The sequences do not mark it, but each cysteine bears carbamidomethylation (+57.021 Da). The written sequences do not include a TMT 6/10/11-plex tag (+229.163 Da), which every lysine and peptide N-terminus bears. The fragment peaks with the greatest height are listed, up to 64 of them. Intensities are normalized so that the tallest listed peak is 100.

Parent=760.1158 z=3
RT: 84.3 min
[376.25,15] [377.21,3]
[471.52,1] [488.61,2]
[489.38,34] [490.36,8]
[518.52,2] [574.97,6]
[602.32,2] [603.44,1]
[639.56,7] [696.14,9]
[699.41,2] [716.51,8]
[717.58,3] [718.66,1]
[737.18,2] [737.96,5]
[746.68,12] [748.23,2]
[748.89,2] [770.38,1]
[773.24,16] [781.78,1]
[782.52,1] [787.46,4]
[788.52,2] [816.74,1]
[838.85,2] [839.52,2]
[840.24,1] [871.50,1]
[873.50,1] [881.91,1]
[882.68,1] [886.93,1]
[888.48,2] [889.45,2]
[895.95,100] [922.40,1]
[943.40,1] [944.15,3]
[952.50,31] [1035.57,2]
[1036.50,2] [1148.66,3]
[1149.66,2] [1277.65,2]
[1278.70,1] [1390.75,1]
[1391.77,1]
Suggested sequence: TELDSFLIEITANILK - 99%
Chemical formula: C99[13C]8H178N20[15N]2O31 | Calculated monoisotopic mass: 2277.3237 Da | Precursor error: +0.8 ppm | Backbone bonds with an ion: 9 of 15 | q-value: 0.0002 | Source protein: 6-phosphogluconate dehydrogenase, decarboxylating (PGD, P52209) | Protein positions: 226-241 | Order taken from the database: T1-L7
Ions assigned: y1 at 376.25, y1 13C at 377.21, y2 at 489.38, y2 13C at 490.36, b8(2+) at 574.97, y3 at 602.32, b9(2+) at 639.56, b10(2+) at 696.14, y4 at 716.51, y4 13C at 717.58, b11(2+) at 746.68, b12-H2O(2+) at 773.24, b13(2+) at 838.85, y6 at 888.48, y6 13C at 889.45, b14(2+) at 895.95, b15(2+) at 952.50, b7 at 1035.57, b7 13C at 1036.50, b8 at 1148.66, b8 13C at 1149.66, b9 at 1277.65, b9 13C at 1278.70, b10 at 1390.75, b10 13C at 1391.77

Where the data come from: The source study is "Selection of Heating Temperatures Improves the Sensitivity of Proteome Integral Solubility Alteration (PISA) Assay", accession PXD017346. Sampled organism(s): Homo sapiens. Sample conditions: material: cell line lysate. Digested with trypsin. These are CID spectra acquired on Orbitrap Fusion. Fragment m/z values are accurate only to about 0.5.